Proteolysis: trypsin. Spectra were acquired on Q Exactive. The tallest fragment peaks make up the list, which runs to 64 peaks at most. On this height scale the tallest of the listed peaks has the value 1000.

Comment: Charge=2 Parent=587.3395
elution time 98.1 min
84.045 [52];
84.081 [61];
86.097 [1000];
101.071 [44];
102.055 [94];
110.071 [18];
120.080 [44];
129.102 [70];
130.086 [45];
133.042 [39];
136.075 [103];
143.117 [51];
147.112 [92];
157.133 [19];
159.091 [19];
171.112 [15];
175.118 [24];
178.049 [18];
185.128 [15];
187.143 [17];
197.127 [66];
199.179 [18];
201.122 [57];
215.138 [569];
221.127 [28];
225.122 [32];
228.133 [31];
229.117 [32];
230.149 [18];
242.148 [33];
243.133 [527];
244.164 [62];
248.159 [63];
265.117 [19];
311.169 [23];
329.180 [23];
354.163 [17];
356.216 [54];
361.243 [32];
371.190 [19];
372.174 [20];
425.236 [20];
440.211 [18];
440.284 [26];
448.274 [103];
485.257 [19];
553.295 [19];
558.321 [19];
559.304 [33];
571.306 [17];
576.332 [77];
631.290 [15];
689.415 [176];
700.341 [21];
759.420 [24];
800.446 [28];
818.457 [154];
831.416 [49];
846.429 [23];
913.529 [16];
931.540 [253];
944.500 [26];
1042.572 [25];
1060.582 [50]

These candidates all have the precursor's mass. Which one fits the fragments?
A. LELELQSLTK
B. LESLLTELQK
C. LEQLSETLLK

A
Matched b and y ions stand at 12 for A, 4 for B and 7 for C.

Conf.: 0.99
Annotated peaks:
ion	m/z
y1	147.11
y2	248.16
y3	361.24
y4	448.27
y5	576.33
y6	689.42
y7	818.46
y8	931.54
y9	1060.58
b2	243.13
b3	356.22
b4	485.26
y1-H2O	129.10
y1-NH3	130.09
y2-H2O	230.15
y5-H2O	558.32
y5-NH3	559.30
y7-H2O	800.45
y8-H2O	913.53
y9-H2O	1042.57
b2-H2O	225.12
a2	215.14
SL internal	201.12
LQ internal	242.15
LQS-H2O internal	311.17
LQS internal	329.18
ELE-H2O internal	354.16
ELQ internal	371.19
ELE internal	372.17
imm(E-H2O)	84.05
imm(K-NH3)	84.08
imm(L/I)	86.10
imm(Q)	101.07
imm(E)	102.06